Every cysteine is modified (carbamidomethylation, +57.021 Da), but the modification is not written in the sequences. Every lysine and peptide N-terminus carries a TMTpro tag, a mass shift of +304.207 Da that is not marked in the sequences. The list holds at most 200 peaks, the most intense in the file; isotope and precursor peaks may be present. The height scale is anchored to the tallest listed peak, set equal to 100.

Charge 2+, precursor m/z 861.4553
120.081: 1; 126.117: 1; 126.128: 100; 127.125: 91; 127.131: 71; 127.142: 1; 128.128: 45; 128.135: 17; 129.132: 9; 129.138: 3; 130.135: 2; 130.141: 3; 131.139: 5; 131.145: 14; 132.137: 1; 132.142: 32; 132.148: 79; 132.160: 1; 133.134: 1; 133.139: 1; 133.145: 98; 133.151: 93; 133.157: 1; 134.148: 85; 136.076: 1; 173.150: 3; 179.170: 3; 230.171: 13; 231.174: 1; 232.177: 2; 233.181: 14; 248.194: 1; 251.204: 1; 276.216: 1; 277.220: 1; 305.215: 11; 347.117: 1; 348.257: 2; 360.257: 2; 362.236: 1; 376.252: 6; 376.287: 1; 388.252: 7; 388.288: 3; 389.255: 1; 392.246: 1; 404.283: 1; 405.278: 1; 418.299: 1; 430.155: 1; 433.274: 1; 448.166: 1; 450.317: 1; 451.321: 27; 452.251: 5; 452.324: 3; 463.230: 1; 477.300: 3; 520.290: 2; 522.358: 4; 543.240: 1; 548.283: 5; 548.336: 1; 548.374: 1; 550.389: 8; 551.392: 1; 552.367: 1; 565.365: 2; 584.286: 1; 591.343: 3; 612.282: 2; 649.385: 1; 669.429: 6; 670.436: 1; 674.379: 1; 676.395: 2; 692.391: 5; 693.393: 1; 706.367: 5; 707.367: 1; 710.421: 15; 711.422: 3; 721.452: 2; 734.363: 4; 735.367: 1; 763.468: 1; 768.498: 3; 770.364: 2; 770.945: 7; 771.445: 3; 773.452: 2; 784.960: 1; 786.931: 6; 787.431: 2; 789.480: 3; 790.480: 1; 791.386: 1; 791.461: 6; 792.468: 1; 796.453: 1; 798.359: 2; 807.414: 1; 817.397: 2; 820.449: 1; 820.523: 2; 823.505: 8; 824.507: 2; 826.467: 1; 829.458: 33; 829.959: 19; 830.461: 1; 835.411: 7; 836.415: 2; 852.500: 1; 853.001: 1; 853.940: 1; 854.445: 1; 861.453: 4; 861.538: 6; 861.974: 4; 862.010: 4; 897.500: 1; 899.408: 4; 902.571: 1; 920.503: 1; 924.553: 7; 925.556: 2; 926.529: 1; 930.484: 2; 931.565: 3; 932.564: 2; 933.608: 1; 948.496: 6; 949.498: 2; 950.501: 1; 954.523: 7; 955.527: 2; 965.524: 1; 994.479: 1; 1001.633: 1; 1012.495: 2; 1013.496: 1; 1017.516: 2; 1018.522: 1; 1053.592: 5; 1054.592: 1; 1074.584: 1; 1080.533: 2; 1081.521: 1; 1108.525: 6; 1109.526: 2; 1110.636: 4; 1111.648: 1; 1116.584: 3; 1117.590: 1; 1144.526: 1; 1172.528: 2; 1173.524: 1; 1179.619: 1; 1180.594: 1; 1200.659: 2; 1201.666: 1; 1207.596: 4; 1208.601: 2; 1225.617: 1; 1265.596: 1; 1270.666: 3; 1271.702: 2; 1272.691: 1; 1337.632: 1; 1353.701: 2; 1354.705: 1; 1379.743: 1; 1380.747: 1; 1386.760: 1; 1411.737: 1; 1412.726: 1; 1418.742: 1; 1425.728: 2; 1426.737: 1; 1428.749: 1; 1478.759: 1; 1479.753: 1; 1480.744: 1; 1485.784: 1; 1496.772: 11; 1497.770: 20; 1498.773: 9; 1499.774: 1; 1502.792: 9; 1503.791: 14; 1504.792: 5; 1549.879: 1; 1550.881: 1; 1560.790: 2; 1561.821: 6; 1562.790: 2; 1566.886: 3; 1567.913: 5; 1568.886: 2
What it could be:
  M[Oxidation]CWTLCVK (firm, 99%)
Modifications: oxidation on M1; Formula: C63[13C]14H126N14[15N]4O19S3; Explained intensity: 75%; Protein's organism: Homo sapiens; Precursor neutral mass: 1720.896 Da
Interpreted peaks: {"126.117": "tag reporter", "126.128": "tag reporter", "127.125": "tag reporter", "127.131": "tag reporter", "128.128": "tag reporter", "128.135": "tag reporter", "129.132": "tag reporter", "129.138": "tag reporter", "130.135": "tag reporter", "130.141": "tag reporter", "131.139": "tag reporter", "131.145": "tag reporter", "132.137": "tag reporter", "132.142": "tag reporter", "132.148": "tag reporter", "133.139": "tag reporter", "133.145": "tag reporter", "133.151": "tag reporter", "133.157": "tag reporter", "134.148": "tag reporter", "305.215": "whole tag", "430.155": "internal-CWT-H2O", "448.166": "internal-CWT", "451.321": "y(1)+", "452.251": "b(1)+", "452.324": "y(1)+ 13C", "548.283": "b(2)-CH4SO+", "550.389": "y(2)+", "551.392": "y(2)+ 13C", "584.286": "a(2)+", "612.282": "b(2)+", "710.421": "y(3)+", "711.422": "y(3)+ 13C", "734.363": "b(3)-CH4SO+", "735.367": "b(3)-CH4SO+ 13C", "770.364": "a(3)+", "798.359": "b(3)+", "823.505": "y(4)+", "824.507": "y(4)+ 13C", "829.458": "precursor-CH4SO++", "829.959": "precursor-CH4SO++ 13C", "830.461": "precursor-CH4SO++ 13C2", "835.411": "b(4)-CH4SO+", "836.415": "b(4)-CH4SO+ 13C", "861.453": "precursor++", "899.408": "b(4)+", "924.553": "y(5)+", "925.556": "y(5)+ 13C", "948.496": "b(5)-CH4SO+", "949.498": "b(5)-CH4SO+ 13C", "950.501": "b(5)-CH4SO+ 13C2", "994.479": "b(5)-H2O+", "1012.495": "b(5)+", "1013.496": "b(5)+ 13C", "1108.525": "b(6)-CH4SO+", "1109.526": "b(6)-CH4SO+ 13C", "1110.636": "y(6)+", "1111.648": "y(6)+ 13C", "1144.526": "a(6)+", "1172.528": "b(6)+", "1173.524": "b(6)+ 13C", "1207.596": "b(7)-CH4SO+", "1208.601": "b(7)-CH4SO+ 13C", "1270.666": "y(7)+"}

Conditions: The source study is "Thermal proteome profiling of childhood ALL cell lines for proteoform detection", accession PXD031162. Sample source (organism): Homo sapiens. The sample: material: cells; health: childhood B cell precursor acute lymphoblastic leukemia; extract: soluble protein after heat treatment; fraction: 56. Protein digestion was performed with trypsin. Mass spectrometer Q Exactive HF, fragmentation HCD.